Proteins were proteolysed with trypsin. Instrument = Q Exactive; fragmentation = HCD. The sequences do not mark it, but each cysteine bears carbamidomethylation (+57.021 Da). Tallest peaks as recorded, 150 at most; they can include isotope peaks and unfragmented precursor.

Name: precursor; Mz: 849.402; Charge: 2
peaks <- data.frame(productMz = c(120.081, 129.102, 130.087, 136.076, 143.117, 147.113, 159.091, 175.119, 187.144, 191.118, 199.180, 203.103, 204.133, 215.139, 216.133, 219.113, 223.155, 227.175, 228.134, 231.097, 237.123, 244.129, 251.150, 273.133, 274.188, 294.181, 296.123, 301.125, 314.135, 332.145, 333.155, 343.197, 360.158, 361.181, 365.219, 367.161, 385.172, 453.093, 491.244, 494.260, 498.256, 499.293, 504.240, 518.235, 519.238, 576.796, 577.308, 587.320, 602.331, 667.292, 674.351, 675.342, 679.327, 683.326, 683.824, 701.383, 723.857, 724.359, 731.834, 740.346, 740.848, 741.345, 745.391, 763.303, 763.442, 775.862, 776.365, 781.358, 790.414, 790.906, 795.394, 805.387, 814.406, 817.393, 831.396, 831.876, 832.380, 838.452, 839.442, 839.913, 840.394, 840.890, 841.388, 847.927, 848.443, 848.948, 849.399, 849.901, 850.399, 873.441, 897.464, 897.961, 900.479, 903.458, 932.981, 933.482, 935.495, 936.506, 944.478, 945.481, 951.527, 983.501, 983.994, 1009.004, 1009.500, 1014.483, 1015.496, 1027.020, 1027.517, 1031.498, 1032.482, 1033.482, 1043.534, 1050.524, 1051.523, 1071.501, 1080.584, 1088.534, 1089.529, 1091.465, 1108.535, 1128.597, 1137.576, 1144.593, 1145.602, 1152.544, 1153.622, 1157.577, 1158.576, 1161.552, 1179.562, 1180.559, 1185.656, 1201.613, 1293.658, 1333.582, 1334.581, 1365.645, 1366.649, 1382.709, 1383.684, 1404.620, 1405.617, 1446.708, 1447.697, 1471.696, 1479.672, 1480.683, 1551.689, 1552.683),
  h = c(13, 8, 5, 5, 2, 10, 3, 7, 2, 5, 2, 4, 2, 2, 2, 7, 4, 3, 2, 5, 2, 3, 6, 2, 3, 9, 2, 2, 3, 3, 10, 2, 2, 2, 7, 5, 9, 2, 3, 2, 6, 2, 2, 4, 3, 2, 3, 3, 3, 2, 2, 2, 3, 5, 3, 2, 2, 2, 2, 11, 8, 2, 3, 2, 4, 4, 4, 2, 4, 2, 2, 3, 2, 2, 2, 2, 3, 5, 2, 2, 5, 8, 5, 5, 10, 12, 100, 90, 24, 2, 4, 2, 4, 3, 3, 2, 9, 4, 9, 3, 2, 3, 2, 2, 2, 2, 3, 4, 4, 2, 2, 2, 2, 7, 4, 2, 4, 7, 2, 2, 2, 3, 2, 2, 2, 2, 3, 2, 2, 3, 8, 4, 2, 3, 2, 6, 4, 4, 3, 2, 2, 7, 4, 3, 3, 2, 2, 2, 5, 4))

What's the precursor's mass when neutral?
Applying (m/z − 1.00728) × 2 yields 1696.789 Da.

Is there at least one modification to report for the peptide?
No, there is none to report.

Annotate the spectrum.
* 120.08 = immonium F
* 129.10 = y1-H2O
* 130.09 = y1-NH3
* 147.11 = y1
* 159.09 = immonium W
* 191.12 = a2
* 219.11 = b2
* 294.18 = y2
* 333.16 = b3
* 365.22 = y3
* 494.26 = y4
* 667.29 = b11²⁺
* 683.33 = y11²⁺
* 683.82 = y11²⁺ M+1
* 731.83 = y12-NH3²⁺
* 740.35 = y12²⁺
* 740.85 = y12²⁺ M+1
* 741.35 = y12²⁺ M+2
* 763.30 = b6
* 763.44 = y6
* 775.86 = y13²⁺
* 776.37 = y13²⁺ M+1
* 840.39 = p-H2O²⁺
* 840.89 = p-NH3²⁺
* 841.39 = p-NH3²⁺ M+1
* 849.40 = p²⁺
* 849.90 = p²⁺ M+1
* 850.40 = p²⁺ M+2
* 935.50 = y8
* 936.51 = y8 M+1
* 1050.52 = y9
* 1051.52 = y9 M+1
* 1161.55 = y10-H2O
* 1179.56 = y10
* 1180.56 = y10 M+1
* 1333.58 = b11
* 1334.58 = b11 M+1
* 1365.65 = y11
* 1366.65 = y11 M+1
* 1404.62 = b12
* 1405.62 = b12 M+1
* 1551.69 = b13
* 1552.68 = b13 M+1

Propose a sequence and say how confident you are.
1. FANWEDGDRIEAFK, 99%